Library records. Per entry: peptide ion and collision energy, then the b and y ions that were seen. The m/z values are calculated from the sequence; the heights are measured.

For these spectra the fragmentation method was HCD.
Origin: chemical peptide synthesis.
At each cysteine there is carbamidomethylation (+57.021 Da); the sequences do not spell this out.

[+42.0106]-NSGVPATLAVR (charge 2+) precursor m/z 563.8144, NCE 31
1) 175.119 11 "y1"
2) 244.093 3 "b2"
3) 301.114 29 "b3"
4) 345.224 2 "y3"
5) 364.227 16 "y7++"
6) 400.183 7 "b4"
7) 413.761 1 "y8++"
8) 458.309 1 "y4"
9) 559.356 4 "y5"
10) 630.393 3 "y6"
11) 727.446 100 "y7"
12) 826.515 1 "y8"
13) 883.536 3 "y9"
14) 970.568 2 "y10"

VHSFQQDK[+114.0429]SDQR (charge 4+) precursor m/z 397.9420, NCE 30
1) 175.119 12 "y1"
2) 237.135 48 "b2"
3) 253.122 2 "y4++"
4) 300.150 6 "b5++"
5) 303.178 100 "y2"
6) 324.167 33 "b3"
7) 374.191 8 "y5++"
8) 418.204 22 "y3"
9) 421.693 3 "b7++"
10) 431.704 9 "y6++"
11) 471.235 10 "b4"
12) 505.237 62 "y4"
13) 599.294 13 "b5"
14) 747.374 3 "y5"
15) 862.401 2 "y6"

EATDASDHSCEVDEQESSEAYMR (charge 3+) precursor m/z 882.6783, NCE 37
1) 175.119 40 "y1"
2) 201.087 17 "b2"
3) 306.159 17 "y2"
4) 469.223 19 "y3"
5) 540.260 49 "y4"
6) 669.302 23 "y5"
7) 690.258 5 "b7"
8) 756.334 41 "y6"
9) 827.317 10 "b8"
10) 843.367 100 "y7"
11) 972.409 56 "y8"
12) 1074.379 12 "b10"
13) 1100.468 22 "y9"
14) 1203.422 10 "b11"
15) 1229.510 13 "y10"
16) 1302.490 6 "b12"
17) 1344.537 19 "y11"
18) 1417.517 5 "b13"
19) 1443.606 6 "y12"
20) 1546.560 5 "b14"